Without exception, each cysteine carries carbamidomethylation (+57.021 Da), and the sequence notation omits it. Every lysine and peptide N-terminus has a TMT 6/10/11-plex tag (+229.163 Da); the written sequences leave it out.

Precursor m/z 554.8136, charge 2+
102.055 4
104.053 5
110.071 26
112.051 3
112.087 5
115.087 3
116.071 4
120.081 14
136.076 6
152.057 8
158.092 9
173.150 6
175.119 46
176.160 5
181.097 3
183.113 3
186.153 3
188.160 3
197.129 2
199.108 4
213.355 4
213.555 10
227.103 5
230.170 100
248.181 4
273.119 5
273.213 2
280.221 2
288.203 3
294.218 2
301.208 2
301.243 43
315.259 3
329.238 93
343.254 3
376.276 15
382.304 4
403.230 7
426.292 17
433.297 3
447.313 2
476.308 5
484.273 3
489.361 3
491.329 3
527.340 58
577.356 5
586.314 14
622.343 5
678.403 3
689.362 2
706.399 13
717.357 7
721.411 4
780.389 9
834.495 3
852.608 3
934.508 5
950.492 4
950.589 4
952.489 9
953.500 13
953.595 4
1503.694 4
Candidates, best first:
- VFTEIDR: moderate
Matched peaks: y1 (175.119), y3 (403.230), y6 (780.389), b1 (329.238), b2 (476.308), b3 (577.356), b4 (706.399), b6 (934.508), y1-NH3 (158.092), y2-NH3 (273.119), a1 (301.243), a4 (678.403), immonium E (102.055), immonium R-NH3 (112.087), immonium F (120.081), cleaved tag (230.170)

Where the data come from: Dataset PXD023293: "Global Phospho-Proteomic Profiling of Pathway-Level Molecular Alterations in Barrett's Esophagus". Taxonomy: Homo sapiens. Recorded for this sample: material: esophageal biopsy; multiplexed: Barrett's esophagus, paired adjacent normal and non-Barrett's control biopsies. Enzyme: trypsin. Tandem mass spectra were obtained on Q Exactive HF-X. Fragments with a clear isotope pattern were recalculated as singly charged ions.